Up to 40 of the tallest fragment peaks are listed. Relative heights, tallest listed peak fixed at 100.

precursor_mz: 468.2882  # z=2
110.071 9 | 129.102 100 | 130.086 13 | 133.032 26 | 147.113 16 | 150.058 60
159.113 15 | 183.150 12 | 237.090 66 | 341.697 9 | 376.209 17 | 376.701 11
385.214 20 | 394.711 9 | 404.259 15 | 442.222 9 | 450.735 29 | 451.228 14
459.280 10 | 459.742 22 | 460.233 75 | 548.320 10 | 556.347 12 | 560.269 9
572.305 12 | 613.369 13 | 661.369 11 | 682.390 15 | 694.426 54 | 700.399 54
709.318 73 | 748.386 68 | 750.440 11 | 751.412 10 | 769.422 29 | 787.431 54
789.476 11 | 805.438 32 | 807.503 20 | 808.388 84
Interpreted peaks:
147.11  y1 +K
694.43  y6
807.50  y7 +I
404.26  y7 2+
661.37  b7
129.10  y1-H2O
130.09  y1-NH3
459.28  p-H2O 2+
Hits: {"GAIGKAYKK": "fairly confident, 90%"}
Modified residues: none
Elemental formula: C43H74N12O11
Mass error: +2.0 ppm
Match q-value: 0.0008
Source protein: Glycine--tRNA ligase (GARS1, P41250)
Residues: 502-510
Organism: Homo sapiens
Neutral mass: 934.562 Da
Stretches of unproven order: G1-A2, G4-Y7
Looks chimeric with: KVKEAGSSM/2 at m/z 468.75, with y1 150.06, y2 237.09, b5 556.35, b6 613.37, b7 700.40, y7 709.32, b8 787.43, y8 808.39

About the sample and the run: Organism(s): Homo sapiens. Conditions of this sample: material: primary tumor tissue (colon); clinical group: colorectal adenocarcinoma; extract: HLA class I peptides (W6/32 immunoprecipitation). Which protease was used? None; the peptides were measured undigested. Mass spectrometer: Orbitrap Ascend.